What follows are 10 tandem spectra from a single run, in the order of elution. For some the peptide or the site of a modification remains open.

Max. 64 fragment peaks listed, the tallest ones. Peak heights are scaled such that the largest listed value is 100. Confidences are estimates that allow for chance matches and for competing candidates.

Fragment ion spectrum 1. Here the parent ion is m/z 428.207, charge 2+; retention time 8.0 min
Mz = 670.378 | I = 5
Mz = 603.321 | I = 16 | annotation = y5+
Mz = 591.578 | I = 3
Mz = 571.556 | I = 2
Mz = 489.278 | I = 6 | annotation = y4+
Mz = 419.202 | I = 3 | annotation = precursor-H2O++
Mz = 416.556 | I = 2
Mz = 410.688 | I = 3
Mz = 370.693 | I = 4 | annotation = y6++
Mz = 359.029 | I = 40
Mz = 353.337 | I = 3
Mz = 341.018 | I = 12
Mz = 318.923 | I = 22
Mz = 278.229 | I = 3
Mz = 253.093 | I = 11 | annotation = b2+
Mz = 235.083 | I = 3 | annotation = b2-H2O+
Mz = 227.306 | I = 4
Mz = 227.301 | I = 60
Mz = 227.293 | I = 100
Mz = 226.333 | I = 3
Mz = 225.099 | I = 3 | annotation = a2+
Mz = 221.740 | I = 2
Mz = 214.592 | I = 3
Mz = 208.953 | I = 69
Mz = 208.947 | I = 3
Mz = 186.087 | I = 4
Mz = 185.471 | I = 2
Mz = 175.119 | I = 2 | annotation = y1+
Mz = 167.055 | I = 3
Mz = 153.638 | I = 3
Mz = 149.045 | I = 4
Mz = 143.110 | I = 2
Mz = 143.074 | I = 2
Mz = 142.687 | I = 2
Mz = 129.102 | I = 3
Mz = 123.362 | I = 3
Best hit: DHNSNIR
Reliability: 75%

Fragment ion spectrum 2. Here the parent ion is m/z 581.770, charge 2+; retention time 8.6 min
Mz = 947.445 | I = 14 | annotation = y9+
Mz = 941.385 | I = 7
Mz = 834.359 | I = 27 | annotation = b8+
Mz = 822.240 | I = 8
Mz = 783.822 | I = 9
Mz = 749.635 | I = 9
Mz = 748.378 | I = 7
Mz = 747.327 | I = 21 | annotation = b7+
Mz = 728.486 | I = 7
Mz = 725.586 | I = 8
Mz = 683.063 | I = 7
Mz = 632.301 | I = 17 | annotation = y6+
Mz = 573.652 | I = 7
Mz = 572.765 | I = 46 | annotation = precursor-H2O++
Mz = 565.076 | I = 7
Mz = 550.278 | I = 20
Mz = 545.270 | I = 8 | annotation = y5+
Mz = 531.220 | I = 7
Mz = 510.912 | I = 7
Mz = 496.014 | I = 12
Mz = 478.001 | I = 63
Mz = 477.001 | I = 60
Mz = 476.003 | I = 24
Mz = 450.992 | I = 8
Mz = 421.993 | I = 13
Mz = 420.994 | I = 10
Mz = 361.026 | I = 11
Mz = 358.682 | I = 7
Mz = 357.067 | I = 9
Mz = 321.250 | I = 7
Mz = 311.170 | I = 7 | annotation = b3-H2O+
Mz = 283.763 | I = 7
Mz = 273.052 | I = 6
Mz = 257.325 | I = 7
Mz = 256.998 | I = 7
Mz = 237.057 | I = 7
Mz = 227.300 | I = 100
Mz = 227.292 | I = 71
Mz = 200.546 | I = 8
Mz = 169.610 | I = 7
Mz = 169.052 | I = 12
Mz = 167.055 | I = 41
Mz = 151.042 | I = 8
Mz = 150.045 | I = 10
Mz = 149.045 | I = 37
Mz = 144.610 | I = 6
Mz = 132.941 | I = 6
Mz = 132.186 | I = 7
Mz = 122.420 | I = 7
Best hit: QSISN(deam)SESGPR
Reliability: 85%
Share of listed intensity explained: 17%
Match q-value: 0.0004

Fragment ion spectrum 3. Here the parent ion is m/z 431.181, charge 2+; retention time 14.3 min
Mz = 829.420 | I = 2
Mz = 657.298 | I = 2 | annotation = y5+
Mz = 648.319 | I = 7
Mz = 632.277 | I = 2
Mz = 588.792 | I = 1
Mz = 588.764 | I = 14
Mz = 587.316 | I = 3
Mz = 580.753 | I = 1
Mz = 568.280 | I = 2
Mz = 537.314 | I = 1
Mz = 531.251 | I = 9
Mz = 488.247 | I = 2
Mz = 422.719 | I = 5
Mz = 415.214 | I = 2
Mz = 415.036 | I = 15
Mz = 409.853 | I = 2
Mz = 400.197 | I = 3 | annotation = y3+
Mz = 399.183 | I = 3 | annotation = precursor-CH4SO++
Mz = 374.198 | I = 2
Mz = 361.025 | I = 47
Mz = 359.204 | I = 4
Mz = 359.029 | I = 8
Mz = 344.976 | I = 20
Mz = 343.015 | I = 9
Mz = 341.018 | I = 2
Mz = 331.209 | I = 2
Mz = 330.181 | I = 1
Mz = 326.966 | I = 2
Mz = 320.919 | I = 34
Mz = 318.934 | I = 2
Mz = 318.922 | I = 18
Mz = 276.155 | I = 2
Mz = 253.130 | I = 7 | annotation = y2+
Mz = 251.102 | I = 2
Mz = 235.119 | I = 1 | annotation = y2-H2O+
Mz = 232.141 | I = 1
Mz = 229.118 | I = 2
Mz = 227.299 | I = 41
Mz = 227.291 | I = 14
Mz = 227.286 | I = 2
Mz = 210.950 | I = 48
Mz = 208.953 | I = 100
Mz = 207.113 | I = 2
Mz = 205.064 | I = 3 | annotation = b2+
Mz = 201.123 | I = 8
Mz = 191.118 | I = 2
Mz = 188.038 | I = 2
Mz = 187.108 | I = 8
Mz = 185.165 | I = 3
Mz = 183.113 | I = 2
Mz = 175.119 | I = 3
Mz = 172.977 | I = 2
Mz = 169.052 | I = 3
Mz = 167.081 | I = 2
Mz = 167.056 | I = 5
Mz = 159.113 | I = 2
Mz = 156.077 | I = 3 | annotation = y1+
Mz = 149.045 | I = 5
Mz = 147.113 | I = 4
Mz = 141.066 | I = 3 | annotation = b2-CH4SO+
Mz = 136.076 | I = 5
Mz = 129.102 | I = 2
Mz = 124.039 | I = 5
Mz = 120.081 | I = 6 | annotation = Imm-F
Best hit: GM(ox)EQFPH
Reliability: 40%

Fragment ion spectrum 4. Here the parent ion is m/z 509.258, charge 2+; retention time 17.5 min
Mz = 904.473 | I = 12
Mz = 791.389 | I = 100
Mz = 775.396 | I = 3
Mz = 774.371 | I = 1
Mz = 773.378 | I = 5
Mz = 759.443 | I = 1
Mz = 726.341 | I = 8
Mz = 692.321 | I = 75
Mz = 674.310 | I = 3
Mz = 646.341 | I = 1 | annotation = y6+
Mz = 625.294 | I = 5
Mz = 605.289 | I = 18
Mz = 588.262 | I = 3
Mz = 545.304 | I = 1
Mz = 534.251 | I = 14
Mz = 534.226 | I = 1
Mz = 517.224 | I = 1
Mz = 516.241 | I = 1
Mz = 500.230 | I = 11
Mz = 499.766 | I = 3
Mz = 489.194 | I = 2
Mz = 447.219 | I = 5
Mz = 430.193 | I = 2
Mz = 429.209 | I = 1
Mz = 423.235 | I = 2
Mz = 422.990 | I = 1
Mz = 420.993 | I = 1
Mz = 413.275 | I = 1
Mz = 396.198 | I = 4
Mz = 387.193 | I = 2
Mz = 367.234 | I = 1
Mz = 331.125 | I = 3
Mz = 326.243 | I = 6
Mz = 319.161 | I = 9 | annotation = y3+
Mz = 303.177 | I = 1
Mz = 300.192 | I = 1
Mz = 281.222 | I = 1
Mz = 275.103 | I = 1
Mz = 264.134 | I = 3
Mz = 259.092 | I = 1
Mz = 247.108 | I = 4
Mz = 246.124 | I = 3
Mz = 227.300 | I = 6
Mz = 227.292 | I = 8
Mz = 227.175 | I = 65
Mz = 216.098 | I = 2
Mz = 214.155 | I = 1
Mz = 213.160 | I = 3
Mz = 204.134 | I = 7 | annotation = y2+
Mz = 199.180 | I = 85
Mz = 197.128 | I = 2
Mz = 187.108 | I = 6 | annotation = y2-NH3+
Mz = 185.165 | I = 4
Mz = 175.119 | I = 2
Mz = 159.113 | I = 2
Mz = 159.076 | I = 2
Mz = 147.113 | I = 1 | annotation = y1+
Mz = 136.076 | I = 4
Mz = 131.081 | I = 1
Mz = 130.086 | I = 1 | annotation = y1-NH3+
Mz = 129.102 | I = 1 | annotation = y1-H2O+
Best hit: IEEIDVDGK
Reliability: 80%

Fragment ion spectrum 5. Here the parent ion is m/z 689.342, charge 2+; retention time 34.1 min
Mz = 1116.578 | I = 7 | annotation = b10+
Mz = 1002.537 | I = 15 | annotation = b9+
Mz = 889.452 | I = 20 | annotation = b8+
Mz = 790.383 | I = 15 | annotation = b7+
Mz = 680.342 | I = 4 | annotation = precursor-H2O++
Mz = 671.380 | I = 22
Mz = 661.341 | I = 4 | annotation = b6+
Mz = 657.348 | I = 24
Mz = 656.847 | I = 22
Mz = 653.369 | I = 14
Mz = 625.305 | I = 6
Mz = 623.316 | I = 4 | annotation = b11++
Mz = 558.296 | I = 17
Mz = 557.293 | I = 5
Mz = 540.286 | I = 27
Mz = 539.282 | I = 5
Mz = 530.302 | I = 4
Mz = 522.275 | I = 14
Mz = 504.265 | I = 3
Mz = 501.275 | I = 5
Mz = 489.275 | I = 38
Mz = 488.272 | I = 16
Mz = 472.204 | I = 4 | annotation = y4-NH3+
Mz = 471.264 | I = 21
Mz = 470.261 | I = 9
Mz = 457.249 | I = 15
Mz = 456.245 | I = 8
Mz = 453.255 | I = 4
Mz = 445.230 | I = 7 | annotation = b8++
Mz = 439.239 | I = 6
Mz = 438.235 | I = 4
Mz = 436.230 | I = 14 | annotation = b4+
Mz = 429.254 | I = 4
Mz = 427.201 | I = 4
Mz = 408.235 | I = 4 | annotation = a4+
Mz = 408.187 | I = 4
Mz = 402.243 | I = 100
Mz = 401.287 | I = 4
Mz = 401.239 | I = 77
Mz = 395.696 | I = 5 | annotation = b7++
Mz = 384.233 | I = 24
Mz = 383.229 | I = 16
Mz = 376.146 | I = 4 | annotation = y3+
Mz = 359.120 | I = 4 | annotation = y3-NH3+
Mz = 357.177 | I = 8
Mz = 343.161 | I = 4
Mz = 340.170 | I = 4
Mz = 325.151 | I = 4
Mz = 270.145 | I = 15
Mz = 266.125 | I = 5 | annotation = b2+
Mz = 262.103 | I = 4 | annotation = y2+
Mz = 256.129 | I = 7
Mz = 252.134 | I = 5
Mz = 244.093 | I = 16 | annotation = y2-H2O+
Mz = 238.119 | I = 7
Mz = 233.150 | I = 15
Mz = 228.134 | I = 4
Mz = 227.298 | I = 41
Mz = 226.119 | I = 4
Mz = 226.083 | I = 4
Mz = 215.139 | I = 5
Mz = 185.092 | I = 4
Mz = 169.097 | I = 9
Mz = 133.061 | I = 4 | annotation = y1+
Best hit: HQGLPQEVLNEN
Reliability: 99%
Share of listed intensity explained: 17%
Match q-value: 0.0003

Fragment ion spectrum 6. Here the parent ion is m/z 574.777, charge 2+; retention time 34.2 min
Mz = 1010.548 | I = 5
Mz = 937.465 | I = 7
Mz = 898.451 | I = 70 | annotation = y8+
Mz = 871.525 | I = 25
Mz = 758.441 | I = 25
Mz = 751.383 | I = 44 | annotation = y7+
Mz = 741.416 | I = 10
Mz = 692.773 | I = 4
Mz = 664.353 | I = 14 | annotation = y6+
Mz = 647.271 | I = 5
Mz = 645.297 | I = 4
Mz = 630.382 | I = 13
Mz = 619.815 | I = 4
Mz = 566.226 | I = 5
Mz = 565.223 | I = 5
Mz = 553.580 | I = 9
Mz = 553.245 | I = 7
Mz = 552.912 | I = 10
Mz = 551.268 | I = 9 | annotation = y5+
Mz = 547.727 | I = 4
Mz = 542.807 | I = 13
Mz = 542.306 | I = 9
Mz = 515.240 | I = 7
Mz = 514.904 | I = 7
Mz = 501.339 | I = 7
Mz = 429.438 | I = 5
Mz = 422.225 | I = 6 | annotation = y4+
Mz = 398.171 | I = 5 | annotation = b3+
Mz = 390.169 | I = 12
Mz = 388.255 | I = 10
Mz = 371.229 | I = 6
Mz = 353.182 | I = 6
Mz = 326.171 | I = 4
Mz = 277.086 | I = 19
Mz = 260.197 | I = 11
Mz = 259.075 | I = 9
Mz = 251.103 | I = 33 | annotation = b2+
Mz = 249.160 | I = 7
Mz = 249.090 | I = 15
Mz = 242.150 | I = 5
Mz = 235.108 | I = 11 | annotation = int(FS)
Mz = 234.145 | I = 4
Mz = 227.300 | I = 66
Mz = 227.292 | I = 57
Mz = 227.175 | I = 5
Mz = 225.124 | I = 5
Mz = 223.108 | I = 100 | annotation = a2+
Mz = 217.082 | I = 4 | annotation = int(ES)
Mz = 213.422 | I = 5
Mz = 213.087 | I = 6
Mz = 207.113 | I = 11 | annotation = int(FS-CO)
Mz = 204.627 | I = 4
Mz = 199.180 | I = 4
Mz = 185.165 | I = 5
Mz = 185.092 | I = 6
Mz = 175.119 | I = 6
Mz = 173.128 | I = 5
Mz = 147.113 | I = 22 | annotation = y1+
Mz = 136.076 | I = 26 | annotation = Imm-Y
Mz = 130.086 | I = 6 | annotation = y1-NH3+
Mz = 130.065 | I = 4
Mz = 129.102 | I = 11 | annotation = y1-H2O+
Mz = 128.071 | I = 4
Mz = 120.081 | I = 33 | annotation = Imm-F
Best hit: SYFSIESSTK
Reliability: 99%
Share of listed intensity explained: 46%
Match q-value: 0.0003

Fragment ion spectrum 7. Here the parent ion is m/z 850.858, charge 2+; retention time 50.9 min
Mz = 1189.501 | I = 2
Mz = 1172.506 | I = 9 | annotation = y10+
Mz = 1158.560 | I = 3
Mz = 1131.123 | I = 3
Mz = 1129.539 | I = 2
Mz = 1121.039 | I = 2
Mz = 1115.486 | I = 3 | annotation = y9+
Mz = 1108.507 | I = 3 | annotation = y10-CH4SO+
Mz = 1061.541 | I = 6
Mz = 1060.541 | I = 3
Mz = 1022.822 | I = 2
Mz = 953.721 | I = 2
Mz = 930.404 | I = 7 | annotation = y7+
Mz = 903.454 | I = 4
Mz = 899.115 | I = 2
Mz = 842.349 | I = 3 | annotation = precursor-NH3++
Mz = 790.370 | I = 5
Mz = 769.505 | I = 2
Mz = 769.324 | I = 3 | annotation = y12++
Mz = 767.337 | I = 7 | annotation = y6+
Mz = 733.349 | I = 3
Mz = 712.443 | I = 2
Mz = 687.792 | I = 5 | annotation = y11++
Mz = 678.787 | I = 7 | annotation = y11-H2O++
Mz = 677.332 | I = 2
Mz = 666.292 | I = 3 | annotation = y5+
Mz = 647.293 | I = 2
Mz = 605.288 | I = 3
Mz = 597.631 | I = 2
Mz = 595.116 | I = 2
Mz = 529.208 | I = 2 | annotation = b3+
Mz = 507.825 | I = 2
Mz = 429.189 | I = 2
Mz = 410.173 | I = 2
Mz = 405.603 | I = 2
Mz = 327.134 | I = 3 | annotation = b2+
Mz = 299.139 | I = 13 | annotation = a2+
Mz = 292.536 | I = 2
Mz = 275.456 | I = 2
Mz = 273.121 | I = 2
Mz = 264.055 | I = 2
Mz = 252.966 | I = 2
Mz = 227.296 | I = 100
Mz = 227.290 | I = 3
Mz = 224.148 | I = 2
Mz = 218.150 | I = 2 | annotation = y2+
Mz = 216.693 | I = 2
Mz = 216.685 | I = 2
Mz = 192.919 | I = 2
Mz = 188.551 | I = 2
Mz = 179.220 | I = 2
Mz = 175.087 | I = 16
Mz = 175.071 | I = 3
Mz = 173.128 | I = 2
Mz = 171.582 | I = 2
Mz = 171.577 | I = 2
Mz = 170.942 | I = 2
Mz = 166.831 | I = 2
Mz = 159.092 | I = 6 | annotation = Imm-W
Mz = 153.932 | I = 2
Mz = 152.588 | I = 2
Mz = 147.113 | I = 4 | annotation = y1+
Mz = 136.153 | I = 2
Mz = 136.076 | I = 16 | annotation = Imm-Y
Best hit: YYW(ox)GGQYTWDM(ox)AK
Reliability: 80%
Other possibilities: YYW(ox)GGQYTW(ox)DMAK [10%]

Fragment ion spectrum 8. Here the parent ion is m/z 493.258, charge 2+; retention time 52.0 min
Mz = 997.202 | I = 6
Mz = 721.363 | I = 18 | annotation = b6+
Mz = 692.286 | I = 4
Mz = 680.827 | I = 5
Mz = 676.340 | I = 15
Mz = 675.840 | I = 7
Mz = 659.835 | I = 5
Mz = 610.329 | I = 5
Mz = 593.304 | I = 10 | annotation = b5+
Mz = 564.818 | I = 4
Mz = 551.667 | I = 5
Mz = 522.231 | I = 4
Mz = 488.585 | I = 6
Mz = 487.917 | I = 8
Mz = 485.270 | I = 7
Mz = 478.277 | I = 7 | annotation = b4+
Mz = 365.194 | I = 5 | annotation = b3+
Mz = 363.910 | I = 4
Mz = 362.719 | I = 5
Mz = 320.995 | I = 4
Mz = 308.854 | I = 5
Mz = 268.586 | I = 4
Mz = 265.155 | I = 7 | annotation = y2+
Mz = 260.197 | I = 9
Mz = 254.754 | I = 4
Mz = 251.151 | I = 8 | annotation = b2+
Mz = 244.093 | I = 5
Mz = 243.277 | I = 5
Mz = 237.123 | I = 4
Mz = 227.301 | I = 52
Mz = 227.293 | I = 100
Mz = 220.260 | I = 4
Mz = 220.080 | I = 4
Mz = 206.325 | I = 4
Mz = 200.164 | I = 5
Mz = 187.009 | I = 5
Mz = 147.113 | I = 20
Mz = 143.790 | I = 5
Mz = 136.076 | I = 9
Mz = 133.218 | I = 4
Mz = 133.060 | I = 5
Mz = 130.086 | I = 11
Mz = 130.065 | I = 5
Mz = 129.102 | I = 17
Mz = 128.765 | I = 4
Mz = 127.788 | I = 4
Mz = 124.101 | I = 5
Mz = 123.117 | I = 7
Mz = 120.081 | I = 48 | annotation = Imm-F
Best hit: HINIDQFV
Reliability: 65%

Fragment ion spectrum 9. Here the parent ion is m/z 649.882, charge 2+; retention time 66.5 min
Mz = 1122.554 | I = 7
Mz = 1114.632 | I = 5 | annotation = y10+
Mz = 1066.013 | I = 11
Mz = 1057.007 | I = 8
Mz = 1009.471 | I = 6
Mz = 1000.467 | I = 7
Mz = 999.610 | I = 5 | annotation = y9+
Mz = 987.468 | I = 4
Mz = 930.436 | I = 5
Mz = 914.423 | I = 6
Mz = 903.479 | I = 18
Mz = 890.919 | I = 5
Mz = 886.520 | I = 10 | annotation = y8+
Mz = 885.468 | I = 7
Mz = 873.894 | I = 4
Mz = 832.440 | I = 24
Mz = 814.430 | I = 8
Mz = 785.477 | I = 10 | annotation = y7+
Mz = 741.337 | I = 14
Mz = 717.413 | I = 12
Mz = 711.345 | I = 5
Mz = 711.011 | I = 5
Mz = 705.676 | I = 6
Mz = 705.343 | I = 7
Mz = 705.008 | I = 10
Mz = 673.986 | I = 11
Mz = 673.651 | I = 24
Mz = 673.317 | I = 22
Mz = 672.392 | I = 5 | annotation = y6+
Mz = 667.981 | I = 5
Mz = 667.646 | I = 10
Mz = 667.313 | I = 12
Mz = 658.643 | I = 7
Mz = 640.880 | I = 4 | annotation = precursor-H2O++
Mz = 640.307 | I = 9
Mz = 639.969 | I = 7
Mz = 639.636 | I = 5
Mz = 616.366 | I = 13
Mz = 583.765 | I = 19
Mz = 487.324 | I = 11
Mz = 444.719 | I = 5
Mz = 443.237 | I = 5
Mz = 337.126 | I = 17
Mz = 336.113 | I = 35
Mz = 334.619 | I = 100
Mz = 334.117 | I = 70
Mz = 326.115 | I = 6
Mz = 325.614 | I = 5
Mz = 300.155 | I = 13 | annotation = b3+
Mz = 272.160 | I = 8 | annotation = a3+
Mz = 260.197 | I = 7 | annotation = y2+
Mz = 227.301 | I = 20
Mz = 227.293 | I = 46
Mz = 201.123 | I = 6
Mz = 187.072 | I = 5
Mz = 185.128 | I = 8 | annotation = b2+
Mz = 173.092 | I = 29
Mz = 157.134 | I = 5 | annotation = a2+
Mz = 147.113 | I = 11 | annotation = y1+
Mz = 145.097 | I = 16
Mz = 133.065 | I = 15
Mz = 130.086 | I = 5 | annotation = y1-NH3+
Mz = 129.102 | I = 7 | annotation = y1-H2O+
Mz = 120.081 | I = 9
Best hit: LADLTLLDSPIK
Reliability: 90%
Share of listed intensity explained: 12%
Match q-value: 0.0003

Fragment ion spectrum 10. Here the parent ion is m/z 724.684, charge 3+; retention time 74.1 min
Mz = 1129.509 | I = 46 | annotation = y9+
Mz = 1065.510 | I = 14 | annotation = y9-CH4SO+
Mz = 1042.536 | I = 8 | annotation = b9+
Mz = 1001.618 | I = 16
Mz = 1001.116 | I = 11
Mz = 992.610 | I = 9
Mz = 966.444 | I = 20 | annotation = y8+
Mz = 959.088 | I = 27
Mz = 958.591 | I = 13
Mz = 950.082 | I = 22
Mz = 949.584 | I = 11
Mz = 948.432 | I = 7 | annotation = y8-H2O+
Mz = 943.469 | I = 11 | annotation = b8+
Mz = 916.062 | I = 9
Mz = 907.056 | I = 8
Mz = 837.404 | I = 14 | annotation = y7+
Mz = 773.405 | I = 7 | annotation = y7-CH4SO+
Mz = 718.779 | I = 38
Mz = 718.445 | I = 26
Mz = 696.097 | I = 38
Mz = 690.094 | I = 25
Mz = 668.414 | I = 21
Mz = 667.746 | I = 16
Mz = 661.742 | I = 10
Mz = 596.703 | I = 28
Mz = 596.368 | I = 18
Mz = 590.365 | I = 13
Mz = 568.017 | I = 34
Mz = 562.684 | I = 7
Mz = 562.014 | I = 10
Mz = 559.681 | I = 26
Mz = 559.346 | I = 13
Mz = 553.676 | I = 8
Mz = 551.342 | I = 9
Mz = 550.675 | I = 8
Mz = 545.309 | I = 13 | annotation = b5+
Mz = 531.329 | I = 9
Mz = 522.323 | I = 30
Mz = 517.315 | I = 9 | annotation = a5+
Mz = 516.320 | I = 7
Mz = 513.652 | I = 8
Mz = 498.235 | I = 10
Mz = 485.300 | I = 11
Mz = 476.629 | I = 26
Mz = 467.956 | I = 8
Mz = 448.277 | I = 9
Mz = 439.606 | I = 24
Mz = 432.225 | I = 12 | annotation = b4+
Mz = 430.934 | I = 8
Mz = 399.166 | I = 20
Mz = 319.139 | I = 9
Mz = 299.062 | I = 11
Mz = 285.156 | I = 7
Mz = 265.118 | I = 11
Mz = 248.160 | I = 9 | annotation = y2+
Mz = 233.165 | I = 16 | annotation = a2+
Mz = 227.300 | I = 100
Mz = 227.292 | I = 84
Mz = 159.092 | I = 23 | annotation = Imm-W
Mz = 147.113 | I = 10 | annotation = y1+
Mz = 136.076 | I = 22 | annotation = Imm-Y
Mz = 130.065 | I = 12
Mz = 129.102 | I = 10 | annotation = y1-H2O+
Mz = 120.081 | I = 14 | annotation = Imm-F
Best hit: IFNGIPDWVYEEEM(ox)LATK via the M+1 peak
Reliability: 90%
Share of listed intensity explained: 23%
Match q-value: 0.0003

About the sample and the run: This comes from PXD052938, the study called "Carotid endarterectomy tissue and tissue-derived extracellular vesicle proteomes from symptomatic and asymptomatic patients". The sample was prepared from Homo sapiens. The proteins had been digested by trypsin. Spectra were recorded on Orbitrap Exploris 480 using HCD fragmentation.